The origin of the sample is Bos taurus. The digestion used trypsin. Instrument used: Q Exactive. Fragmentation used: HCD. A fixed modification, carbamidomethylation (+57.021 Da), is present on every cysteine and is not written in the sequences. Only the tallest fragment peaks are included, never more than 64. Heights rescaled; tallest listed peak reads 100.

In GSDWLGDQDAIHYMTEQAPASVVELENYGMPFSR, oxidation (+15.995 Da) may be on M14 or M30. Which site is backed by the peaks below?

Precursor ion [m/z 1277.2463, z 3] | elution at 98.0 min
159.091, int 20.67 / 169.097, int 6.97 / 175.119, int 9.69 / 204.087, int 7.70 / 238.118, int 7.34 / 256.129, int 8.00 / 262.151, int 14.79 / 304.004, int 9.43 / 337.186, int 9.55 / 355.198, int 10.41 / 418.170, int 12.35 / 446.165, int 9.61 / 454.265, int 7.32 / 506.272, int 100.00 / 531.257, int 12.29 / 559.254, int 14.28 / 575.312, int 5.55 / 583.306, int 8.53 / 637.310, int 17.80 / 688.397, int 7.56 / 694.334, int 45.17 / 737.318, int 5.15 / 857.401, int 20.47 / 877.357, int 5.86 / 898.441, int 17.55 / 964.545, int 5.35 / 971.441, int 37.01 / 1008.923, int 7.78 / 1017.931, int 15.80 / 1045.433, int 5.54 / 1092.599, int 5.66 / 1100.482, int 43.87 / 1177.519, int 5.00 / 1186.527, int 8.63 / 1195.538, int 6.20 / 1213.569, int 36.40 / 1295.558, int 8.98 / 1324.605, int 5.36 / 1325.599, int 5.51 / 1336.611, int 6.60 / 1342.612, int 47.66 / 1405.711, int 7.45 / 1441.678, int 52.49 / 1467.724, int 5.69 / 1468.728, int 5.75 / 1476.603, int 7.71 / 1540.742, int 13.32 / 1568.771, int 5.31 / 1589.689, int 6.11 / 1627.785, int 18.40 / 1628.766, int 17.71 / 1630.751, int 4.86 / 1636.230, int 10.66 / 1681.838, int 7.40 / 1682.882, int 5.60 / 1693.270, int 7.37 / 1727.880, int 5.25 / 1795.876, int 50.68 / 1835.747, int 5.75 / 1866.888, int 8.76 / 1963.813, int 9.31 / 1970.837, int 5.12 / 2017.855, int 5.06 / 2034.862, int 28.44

The modification is placed on M14, which gives GSDWLGDQDAIHYM[+15.9949]TEQAPASVVELENYGMPFSR. y11 at 1342.612, y12 at 1441.678 and y16 at 1795.876 will fit M14 but will not fit M30.

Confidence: 0.99
Ion assignments: 175.119 y1 | 262.151 y2 | 506.272 y4 | 637.310 y5 | 694.334 y6 | 857.401 y7 | 971.441 y8 | 1100.482 y9 | 1213.569 y10 | 1342.612 y11 | 1441.678 y12 | 1540.742 y13 | 1627.785 y14 | 1795.876 y16 | 898.441 y16^2+ | 1866.888 y17 | 1186.527 y21^2+ | 1336.611 y23^2+ | 1636.230 y29^2+ | 446.165 b4 | 559.254 b5 | 1045.433 b10 | 1295.558 b12 | 1835.747 b16 | 1963.813 b17 | 2034.862 b18 | 1017.931 b18^2+ | 1195.538 y10-H2O | 1324.605 y11-H2O | 1325.599 y11-NH3 | 2017.855 b18-NH3 | 1008.923 b18-H2O^2+ | 418.170 a4 | 531.257 a5 | 169.097 internal AP | 238.118 internal PAS-H2O | 256.129 internal PAS | 355.198 internal PASV | 454.265 internal PASVV | 583.306 internal PASVVE | 159.091 immonium W
Likely interfering peptide: IDEPLEGSEDRIITITGTQDQIQNAQYLLQNSVK, charge 3, m/z 1277.32; its peaks: 575.312 y5 | 688.397 y6 | 964.545 y8 | 1092.599 y9 | 1467.724 b13 | 1568.771 b14